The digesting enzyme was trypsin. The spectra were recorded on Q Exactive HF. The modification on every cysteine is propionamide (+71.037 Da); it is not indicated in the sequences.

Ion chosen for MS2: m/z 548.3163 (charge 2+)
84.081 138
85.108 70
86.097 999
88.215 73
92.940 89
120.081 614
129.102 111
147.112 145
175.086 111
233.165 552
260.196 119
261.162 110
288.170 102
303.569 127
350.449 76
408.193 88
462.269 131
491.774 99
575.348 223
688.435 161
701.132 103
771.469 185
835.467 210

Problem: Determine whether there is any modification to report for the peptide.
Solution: The answer is yes: oxidation on M3 and oxidation on W6.

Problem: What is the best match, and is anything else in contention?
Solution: LFM(ox)ILW(ox)LK (90%)

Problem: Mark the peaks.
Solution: 84.08 = imm K-17, 86.10 = imm L/I, 120.08 = imm F, 129.10 = y1-18, 147.11 = y1, 233.17 = a2, 260.20 = y2, 261.16 = b2, 408.19 = b3, 462.27 = y3, 491.77 = y7^2, 575.35 = y4, 688.44 = y5, 771.47 = y6-64, 835.47 = y6